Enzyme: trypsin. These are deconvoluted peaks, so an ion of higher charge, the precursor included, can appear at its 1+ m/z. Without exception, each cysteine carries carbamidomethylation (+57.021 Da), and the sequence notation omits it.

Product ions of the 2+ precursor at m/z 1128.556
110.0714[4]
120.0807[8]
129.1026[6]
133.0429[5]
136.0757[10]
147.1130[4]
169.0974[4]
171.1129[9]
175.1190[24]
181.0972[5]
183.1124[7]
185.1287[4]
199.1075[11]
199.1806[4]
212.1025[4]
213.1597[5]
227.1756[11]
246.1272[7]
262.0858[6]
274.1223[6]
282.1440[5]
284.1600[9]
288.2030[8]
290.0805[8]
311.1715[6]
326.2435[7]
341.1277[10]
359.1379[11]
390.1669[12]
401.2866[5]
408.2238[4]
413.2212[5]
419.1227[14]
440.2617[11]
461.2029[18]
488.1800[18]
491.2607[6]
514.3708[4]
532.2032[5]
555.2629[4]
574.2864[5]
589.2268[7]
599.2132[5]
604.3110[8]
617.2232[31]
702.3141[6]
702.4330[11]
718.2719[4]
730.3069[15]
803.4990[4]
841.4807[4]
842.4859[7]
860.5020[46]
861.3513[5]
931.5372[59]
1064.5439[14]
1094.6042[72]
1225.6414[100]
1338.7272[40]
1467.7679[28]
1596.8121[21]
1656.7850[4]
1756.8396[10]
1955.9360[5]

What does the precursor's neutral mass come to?
2255.097 Da, where the mass equals 2 times (m/z − 1.00728).

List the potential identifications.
{"ISTPTCEEIMYAGTGMLLLR": 0.99}

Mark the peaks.
175.1190 -> y1 | 288.2030 -> y2 | 401.2866 -> y3 | 514.3708 -> y4 | 702.4330 -> y6 | 860.5020 -> y8 | 931.5372 -> y9 | 1094.6042 -> y10 | 1225.6414 -> y11 | 1338.7272 -> y12 | 1467.7679 -> y13 | 1596.8121 -> y14 | 1756.8396 -> y15 | 842.4859 -> y8-H2O | 183.1124 -> b2-H2O | 284.1600 -> b3-H2O | 171.1129 -> int(TP-CO) | 181.0972 -> int(TP-H2O) | 199.1075 -> int(TP) | 199.1806 -> int(LL-CO) | 227.1756 -> int(LL) | 262.0858 -> int(TC) | 290.0805 -> int(CE) | 341.1277 -> int(PTC-H2O) | 359.1379 -> int(PTC) | 419.1227 -> int(CEE) | 488.1800 -> int(PTCE) | 532.2032 -> int(CEEI) | 617.2232 -> int(PTCEE) | 730.3069 -> int(PTCEEI) | 133.0429 -> imm. C(cam) | 136.0757 -> imm. Y

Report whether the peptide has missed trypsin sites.
Zero.